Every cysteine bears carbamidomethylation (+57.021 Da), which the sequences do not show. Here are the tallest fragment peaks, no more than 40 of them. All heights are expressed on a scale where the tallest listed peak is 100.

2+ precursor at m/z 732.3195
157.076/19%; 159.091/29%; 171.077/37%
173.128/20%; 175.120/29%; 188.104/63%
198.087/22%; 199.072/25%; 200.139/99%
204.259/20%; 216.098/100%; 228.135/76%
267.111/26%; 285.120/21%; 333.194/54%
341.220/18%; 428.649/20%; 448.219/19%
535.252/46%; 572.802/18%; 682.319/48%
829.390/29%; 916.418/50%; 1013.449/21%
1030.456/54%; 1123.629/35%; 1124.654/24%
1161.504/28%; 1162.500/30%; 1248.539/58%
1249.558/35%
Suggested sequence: NTSMNSFFSDWK
ID confidence: 0.99
Modifications: none; Elemental formula: C65H90N16O21S; Mass error: +3.9 ppm; Bond coverage: 9 of 11; Order not shown by the fragments: N1-T2, W11-K12
Assigned peaks: 159.091 Imm-W, 188.104 a2+, 198.087 b2-H2O+, 199.072 b2-NH3+, 216.098 b2+, 285.120 b3-H2O+, 333.194 y2+, 448.219 y3+, 535.252 y4+, 682.319 y5+, 829.390 y6+, 916.418 y7+, 1030.456 y8+, 1161.504 y9+, 1162.500 y9+ 13C, 1248.539 y10+

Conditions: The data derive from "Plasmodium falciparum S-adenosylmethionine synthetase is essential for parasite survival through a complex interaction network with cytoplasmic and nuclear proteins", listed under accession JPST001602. Recorded for this sample: organism: Plasmodium falciparum; strain: NF54; extract: streptavidin pull-down of biotinylated proteins; method: nanoLC-MS/MS Orbitrap Exploris 480 DDA positive mode. Enzyme used for proteolysis: trypsin. Fragmentation was carried out by HCD.